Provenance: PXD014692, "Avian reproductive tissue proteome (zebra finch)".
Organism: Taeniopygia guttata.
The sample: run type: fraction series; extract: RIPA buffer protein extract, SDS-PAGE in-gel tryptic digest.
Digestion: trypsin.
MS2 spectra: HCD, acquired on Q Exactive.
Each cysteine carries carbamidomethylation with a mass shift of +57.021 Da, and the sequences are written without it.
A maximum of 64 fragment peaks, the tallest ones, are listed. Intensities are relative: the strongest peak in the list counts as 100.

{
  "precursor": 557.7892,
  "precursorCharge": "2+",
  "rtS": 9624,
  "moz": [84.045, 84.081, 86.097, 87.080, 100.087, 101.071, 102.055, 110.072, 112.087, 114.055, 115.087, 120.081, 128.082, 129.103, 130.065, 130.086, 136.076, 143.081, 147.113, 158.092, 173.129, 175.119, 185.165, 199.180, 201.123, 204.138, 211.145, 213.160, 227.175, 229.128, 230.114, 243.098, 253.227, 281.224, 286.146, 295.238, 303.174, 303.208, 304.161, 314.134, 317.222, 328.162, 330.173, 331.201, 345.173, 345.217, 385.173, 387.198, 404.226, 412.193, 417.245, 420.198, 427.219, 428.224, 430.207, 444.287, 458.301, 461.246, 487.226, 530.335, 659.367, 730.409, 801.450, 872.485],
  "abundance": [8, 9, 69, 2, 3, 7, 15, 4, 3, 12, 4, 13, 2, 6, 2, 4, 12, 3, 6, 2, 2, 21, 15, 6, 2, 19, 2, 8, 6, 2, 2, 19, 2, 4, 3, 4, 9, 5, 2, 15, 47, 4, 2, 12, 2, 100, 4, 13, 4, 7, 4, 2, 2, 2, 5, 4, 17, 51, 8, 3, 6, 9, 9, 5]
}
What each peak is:
175.119 → y1 +R
304.161 → y2 +E
417.245 → y3 +L
530.335 → y4 +L
659.367 → y5 +E
730.409 → y6 +A
801.450 → y7 +A
872.485 → y8 +A
114.055 → b1 +[+42.0106]-A
243.098 → b2 +E
314.134 → b3 +A
385.173 → b4 +A
158.092 → y1-NH3
84.045 → immonium E-H2O
86.097 → immonium L/I
102.055 → immonium E
112.087 → immonium R-NH3
Top hit: [+42.0106]-AEAAAELLER - secure, 99%
PTMs: acetylation on the N-terminus
Backbone bonds with an ion: 9 of 9
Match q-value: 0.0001
Source protein: 26S proteasome non-ATPase regulatory subunit 5 (PSMD5, H0Z7Z9)